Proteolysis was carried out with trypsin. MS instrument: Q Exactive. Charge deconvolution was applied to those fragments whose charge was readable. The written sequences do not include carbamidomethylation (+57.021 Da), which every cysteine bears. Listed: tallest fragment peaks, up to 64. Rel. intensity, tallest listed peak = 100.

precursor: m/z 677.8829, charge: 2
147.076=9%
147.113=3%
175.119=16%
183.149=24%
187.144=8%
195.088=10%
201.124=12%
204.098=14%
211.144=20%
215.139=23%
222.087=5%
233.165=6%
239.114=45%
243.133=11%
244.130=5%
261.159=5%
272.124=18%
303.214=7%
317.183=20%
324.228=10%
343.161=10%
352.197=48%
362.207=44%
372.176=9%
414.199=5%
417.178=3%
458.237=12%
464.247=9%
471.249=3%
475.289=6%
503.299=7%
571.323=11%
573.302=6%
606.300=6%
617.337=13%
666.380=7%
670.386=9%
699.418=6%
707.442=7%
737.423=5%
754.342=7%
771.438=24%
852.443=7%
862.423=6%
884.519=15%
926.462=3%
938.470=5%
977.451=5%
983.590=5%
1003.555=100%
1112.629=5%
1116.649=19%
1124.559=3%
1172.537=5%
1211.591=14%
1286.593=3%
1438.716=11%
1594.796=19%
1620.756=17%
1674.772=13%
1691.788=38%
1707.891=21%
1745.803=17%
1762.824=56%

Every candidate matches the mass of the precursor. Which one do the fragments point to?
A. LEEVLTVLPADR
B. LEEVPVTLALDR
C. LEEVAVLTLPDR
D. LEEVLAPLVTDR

A, i.e. LEEVLTVLPADR.

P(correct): 0.99
Peak assignments: 771.438 = y7; 215.139 = a2; 175.119 = y1; 884.519 = y8; 458.237 = y4; 571.323 = y5; 243.133 = b2; 670.386 = y6; 372.176 = b3; 983.590 = y9; 1112.629 = y10; 471.249 = b4